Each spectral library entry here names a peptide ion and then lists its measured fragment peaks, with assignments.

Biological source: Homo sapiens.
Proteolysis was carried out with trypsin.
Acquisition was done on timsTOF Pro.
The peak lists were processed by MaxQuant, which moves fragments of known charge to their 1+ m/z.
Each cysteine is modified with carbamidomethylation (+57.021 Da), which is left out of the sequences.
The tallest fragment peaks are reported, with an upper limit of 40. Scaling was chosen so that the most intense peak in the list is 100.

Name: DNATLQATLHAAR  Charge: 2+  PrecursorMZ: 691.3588
317.190	11	y3
318.123	11	?
325.148	10	?
350.218	14	?
352.154	10	?
352.193	11	?
384.149	34	b4-H2O
386.137	10	?
402.179	10	?
414.667	9	?
452.718	8	?
459.223	8	?
465.246	14	?
471.226	8	?
484.188	9	?
487.246	15	?
515.247	10	b5
599.334	8	?
610.811	15	?
628.313	12	?
634.372	9	?
655.820	27	?
662.346	10	?
665.358	9	?
668.384	43	y6
674.354	13	?
684.305	19	?
705.376	8	?
739.418	65	y7
745.410	9	?
867.479	100	y8
980.562	36	y9
982.553	11	?
994.445	10	?
1081.618	24	y10
1321.586	11	?
1328.641	25	?
1345.700	17	?
1364.687	14	?
1383.621	24	?
Confidence: strong, 90%